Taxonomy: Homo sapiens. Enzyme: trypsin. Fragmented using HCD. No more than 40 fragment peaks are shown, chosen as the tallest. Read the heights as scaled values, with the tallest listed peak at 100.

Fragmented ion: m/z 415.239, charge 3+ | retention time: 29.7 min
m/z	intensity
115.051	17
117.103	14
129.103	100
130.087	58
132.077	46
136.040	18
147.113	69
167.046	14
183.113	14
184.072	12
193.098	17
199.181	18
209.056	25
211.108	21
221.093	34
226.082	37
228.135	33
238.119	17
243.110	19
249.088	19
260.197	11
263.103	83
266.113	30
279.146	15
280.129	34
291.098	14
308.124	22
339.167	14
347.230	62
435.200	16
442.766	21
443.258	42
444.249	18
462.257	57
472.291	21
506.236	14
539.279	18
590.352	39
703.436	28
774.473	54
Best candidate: NQVQALKDSLK (high, 99%)
Modifications: none | Formula: C53H94N16O18 | Matched intensity: 53% | Backbone bonds with an ion: 8 of 10 | Observed mass: 1242.695 Da
Identified fragments: y1 (147.113) | y2 (260.197) | y3 (347.230) | y4 (462.257) | y5 (590.352) | y6 (703.436) | y7 (774.473) | b2 (243.110) | y1-H2O (129.103) | y1-NH3 (130.087) | y4-H2O (444.249) | y8-H2O++ (442.766) | y8-NH3++ (443.258) | b2-NH3 (226.082) | internal QV (228.135)